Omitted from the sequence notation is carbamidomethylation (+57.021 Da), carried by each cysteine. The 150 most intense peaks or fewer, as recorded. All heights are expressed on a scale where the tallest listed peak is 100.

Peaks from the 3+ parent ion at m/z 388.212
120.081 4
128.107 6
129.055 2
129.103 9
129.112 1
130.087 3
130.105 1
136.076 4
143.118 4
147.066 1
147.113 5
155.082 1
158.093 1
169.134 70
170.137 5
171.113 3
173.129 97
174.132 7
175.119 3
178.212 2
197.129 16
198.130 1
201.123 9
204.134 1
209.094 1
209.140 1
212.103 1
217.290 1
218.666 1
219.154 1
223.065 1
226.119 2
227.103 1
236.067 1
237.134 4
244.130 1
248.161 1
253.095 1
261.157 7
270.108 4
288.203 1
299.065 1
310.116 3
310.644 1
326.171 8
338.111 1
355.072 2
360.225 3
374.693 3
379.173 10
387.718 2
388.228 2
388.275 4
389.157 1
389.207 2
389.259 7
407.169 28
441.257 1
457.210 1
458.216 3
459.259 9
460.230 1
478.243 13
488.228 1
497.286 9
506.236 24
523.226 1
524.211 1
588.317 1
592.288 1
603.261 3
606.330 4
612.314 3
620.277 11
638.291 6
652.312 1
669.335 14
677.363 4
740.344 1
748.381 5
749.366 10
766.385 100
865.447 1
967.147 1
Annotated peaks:
129.10  y1-H2O
130.09  y1-NH3
130.11  y1-H2O M+1
147.11  y1
155.08  int. PG
169.13  int. PV-CO
170.14  int. PV-CO M+1
173.13  a2
174.13  a2 M+1
197.13  int. PV
198.13  int. PV M+1
201.12  b2
209.14  int. HV-CO
237.13  int. HV
244.13  y2-NH3
253.10  int. DH
261.16  y2
270.11  int. PGD
310.12  int. GDH
360.23  y3
374.69  y7-H2O^2+
407.17  int. PGDH
497.29  y4
506.24  int. PGDHV
612.31  y5
620.28  int. PGDHVN
652.31  y6-NH3
669.34  y6
748.38  y7-H2O
749.37  y7-NH3
766.39  y7
865.45  y8
ID: SIPVPGDHVNK
Reliability: high
Alternatives: n/a
Formula: C51H83N15O16 | Calculated monoisotopic mass: 1161.6142 Da | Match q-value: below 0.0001 | From protein: leucine--tRNA ligase (LOC113508534, A0A7E5X4Q3) | Protein positions: 1126-1136 | Neutral mass: 1161.614 Da | Stretches of unproven order: S1-I2

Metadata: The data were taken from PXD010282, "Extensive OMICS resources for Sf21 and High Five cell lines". The study's record names Spodoptera frugiperda and Trichoplusia ni. Recorded for this sample: strain: High Five; material: cells; extract: tryptic peptides, high pH reversed-phase prefractionated; method: MaxQuant Andromeda peak list, HCD FTMS. Enzymatic digestion was performed using trypsin. The software merged each recognised isotope cluster into one peak at charge 1.